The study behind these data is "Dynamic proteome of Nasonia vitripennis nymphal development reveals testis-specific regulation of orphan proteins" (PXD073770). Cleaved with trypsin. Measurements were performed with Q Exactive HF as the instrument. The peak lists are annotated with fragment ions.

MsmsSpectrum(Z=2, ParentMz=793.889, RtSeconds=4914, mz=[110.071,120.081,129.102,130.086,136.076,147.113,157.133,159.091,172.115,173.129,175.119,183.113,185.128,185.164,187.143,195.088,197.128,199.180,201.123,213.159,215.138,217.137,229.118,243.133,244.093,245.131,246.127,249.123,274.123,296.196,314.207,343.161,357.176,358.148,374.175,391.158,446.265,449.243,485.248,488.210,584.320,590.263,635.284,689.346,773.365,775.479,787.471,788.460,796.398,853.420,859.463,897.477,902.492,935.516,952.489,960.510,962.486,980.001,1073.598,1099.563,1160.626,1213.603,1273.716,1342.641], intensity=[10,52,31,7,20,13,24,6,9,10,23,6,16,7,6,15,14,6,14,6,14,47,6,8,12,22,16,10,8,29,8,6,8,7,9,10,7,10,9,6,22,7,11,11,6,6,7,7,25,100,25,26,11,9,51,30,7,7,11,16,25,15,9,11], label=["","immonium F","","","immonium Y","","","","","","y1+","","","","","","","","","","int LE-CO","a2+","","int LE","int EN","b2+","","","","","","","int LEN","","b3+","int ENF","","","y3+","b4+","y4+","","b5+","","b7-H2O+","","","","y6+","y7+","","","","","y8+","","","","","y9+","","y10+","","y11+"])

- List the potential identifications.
  MLENFVGPDVFYR
Probability: 0.99
Alternatives: none

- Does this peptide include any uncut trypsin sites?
  No.